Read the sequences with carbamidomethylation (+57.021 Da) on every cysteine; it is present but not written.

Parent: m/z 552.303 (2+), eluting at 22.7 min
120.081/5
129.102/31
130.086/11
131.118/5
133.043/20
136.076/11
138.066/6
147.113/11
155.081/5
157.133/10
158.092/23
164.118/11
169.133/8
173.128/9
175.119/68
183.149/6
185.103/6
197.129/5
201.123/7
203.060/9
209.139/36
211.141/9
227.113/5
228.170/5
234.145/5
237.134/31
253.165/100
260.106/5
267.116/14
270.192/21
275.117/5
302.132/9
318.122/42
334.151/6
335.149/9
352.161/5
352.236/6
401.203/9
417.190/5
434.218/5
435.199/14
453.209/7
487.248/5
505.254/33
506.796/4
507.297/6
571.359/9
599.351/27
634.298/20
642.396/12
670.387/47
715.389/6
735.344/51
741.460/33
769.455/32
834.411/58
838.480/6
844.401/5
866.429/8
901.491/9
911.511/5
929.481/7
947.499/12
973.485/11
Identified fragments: 175.119 y1, 335.149 y2, 434.218 y3, 505.254 y4, 634.298 y5, 735.344 y6, 834.411 y7, 270.192 b2, 599.351 b5, 670.387 b6, 769.455 b7, 929.481 b8, 158.092 y1-NH3, 318.122 y2-NH3, 417.190 y3-NH3, 973.485 y8-NH3, 487.248 y8-NH3 2+, 253.165 b2-NH3, 352.236 b3-NH3, 571.359 a5, 642.396 a6, 741.460 a7, 901.491 a8, 173.128 internal VT-CO, 201.123 internal VT, 260.106 internal VC, 302.132 internal TEA, 401.203 internal VTEA, 133.043 Imm-C(cam)
What it could be:
#1 LRVTEAVCR (99%)
Modifications: only the fixed ones
Theoretical neutral mass: 1102.5917 Da
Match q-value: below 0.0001
Protein: Pyruvate kinase (pykF, B4EWN5)
Organism: Proteus mirabilis
Order not shown by the fragments: L1-R2

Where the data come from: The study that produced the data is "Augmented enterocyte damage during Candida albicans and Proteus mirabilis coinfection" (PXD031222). Organisms in this study: Candida albicans and Proteus mirabilis HI4320. Sample details: strain: HI4320; medium: KBM cell culture medium; treatment: none (unconditioned medium); time: 5 h. Digestion enzyme: trypsin. The experiment used Q Exactive HF as its mass spectrometer.